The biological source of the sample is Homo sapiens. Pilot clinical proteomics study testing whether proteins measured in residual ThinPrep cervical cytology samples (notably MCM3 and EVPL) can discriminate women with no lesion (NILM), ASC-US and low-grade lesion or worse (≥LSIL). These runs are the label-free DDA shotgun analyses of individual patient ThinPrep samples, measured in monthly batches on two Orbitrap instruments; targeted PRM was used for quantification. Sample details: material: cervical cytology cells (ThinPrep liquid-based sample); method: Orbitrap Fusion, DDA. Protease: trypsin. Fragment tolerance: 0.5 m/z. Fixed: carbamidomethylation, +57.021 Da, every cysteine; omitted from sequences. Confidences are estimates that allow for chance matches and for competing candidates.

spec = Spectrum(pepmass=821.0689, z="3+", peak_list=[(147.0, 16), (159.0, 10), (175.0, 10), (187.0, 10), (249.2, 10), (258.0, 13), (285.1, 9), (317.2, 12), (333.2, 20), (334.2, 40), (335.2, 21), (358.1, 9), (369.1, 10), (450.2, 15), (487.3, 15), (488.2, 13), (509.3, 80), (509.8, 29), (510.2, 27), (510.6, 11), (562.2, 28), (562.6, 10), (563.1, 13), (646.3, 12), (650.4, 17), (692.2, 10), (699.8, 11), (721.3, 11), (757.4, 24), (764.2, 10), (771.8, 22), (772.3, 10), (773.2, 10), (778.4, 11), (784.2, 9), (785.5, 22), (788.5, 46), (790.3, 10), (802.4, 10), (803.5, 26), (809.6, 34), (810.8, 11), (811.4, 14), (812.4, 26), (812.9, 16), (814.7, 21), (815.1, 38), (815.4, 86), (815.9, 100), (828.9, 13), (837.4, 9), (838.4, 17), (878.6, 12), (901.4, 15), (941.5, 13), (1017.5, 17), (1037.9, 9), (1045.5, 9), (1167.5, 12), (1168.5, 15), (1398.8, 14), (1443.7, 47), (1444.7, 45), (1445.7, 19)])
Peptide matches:
- EPCHSKVPQPGNTKIPEPGCTK: fairly high
Mods: only the fixed ones | Error: -1.7 ppm | Organism: Homo sapiens | Neutral mass: 2460.185 Da | Order taken from the database: P2-V7, P10-K14, P16-E17, P18-T21
Fragment assignments: 147.0 = y1, 562.2 = y5, 788.5 = y7, 901.4 = y8, 1398.8 = y13, 699.8 = y13^2+, 764.2 = y14^2+, 509.8 = y14^3+, 812.4 = y15^2+, 778.4 = y21^3+, 838.4 = b7, 837.4 = b15^2+, 369.1 = b3-H2O, 721.3 = b6-H2O, 1045.5 = b9-H2O, 941.5 = b17-H2O^2+, 815.4 = precursor-H2O^3+